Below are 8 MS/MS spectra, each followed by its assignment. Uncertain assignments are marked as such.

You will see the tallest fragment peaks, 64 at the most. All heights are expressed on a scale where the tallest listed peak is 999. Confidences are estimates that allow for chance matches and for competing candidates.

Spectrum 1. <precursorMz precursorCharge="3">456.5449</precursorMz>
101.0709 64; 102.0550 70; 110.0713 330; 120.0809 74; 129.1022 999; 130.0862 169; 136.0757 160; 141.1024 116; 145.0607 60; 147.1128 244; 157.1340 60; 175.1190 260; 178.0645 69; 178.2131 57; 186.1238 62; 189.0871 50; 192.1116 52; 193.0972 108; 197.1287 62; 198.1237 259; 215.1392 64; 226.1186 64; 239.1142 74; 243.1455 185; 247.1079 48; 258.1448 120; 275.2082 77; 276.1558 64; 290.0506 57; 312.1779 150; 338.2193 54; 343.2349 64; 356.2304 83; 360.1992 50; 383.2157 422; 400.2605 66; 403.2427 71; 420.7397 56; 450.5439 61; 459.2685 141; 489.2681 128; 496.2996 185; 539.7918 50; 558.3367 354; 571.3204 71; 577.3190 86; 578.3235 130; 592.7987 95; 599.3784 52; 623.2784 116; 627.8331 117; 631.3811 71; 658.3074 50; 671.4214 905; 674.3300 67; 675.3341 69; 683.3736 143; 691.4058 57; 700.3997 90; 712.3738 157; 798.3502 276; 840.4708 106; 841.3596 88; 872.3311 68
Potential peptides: none found
Neutral mass: 1366.613 Da

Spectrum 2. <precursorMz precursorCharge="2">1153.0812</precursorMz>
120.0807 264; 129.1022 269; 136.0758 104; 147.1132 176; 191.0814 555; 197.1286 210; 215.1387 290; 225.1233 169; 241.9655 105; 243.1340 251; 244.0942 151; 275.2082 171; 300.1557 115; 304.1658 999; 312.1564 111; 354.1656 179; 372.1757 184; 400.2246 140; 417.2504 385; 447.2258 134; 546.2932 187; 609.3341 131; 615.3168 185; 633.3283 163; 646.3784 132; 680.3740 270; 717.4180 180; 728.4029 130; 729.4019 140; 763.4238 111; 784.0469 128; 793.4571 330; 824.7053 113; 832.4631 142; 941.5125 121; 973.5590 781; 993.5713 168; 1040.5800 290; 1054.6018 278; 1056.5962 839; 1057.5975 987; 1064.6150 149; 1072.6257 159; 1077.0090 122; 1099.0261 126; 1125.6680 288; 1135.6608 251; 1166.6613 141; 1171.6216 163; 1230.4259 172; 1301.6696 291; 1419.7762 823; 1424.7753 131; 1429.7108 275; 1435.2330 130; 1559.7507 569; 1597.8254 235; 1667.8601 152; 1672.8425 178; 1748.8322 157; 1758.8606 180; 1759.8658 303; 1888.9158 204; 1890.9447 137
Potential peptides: unidentified
Neutral mass: 2304.148 Da

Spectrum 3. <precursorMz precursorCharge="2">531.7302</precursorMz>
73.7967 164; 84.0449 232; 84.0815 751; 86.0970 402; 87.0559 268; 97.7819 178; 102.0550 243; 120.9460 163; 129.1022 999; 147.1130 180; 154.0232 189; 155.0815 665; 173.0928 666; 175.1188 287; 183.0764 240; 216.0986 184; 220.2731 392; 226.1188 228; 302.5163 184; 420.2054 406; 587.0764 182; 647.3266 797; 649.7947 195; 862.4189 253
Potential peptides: unknown
Neutral mass: 1061.446 Da

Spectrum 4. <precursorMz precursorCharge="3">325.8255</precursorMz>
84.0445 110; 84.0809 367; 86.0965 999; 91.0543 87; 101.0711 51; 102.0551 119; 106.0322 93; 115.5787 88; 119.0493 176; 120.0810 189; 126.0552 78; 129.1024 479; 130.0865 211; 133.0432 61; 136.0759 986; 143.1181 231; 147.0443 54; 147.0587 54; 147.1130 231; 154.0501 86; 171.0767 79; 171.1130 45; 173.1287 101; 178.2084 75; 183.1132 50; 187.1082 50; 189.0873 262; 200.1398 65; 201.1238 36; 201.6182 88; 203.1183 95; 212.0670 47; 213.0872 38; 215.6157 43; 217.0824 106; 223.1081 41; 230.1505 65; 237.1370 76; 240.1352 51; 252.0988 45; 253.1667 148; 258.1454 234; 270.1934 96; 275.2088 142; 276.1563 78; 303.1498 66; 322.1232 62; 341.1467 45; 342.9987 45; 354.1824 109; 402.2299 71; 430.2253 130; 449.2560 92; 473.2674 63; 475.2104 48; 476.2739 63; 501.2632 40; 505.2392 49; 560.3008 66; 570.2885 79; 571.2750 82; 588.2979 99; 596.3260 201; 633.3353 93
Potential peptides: unassigned
Neutral mass: 974.455 Da

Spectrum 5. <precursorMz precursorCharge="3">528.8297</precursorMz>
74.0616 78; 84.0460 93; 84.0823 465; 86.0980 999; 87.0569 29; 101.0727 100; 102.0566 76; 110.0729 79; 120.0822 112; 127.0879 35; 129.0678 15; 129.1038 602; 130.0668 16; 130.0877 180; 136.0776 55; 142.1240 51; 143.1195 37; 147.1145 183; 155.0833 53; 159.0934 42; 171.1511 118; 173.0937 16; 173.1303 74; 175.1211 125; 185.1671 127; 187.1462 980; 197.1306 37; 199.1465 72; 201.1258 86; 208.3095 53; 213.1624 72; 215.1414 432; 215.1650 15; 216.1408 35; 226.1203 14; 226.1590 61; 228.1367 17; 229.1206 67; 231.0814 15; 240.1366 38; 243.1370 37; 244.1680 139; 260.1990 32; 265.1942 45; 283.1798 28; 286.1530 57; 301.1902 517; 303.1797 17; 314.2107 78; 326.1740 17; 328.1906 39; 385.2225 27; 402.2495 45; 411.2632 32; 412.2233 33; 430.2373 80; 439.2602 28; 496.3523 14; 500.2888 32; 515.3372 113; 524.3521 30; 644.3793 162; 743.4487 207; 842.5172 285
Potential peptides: no peptide assigned
Neutral mass: 1583.467 Da

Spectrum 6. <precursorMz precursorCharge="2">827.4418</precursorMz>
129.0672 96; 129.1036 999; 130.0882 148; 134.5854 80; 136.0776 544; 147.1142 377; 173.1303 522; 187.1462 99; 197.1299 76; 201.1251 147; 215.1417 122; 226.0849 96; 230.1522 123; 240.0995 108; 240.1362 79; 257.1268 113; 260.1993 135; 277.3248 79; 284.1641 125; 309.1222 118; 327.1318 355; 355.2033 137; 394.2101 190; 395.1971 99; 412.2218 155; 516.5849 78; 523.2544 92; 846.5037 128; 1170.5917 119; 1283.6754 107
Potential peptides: unidentified
Neutral mass: 1652.869 Da

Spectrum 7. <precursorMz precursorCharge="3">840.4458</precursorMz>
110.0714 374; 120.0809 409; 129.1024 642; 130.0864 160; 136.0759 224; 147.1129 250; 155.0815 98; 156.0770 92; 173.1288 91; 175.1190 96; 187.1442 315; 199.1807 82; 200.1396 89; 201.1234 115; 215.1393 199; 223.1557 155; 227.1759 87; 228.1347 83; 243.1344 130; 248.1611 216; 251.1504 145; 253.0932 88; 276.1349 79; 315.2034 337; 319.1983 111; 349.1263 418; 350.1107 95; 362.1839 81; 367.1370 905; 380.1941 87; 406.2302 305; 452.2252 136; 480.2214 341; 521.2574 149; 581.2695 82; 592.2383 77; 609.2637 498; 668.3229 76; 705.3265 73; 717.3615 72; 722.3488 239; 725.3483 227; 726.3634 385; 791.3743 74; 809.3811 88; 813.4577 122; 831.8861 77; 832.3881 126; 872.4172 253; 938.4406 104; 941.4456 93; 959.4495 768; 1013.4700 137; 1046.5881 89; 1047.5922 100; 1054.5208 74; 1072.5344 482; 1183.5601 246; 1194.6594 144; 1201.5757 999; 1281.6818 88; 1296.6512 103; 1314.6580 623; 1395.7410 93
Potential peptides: unidentified
Neutral mass: 2518.316 Da

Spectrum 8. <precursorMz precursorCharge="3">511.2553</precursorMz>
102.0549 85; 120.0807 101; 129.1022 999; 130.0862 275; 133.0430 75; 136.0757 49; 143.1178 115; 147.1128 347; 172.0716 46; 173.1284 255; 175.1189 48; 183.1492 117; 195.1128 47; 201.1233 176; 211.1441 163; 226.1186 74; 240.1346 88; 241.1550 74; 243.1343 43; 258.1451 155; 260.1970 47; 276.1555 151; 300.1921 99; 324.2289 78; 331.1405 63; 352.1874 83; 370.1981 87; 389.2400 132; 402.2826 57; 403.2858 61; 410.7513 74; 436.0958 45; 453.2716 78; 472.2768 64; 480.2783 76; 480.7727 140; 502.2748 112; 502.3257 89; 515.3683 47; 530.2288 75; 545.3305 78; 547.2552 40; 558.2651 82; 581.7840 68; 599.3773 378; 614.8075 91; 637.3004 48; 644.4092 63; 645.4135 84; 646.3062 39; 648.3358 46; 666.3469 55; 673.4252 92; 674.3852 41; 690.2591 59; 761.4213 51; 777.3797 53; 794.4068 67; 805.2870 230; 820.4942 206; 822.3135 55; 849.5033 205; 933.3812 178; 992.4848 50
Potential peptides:
  LS(+79.97)GGST(+79.97)RIPLIEK selected as M+1 | 45%
  LS(+79.97)GGS(+79.97)TRIPLIEK selected as M+1 | 40%
  LSGGS(+79.97)T(+79.97)RIPLIEK selected as M+1 | 15%
Neutral mass: 1530.744 Da (M+1 peak)
Annotated peaks (first sequence): 129.1022 -> y1-H2O+, 599.3773 -> y5+, 147.1128 -> y1+, 130.0862 -> y1-NH3+, 258.1451 -> y2-H2O+, 276.1555 -> y2+, 389.2400 -> y3+, 300.1921 -> y5++, 502.3257 -> y4+, 240.1346 -> b3-H3PO4+, 102.0549 -> Imm-E, 453.2716 -> PLIE internal, 324.2289 -> IPL internal

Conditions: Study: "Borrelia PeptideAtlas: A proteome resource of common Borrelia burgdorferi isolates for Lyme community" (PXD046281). Source organism: Borreliella burgdorferi.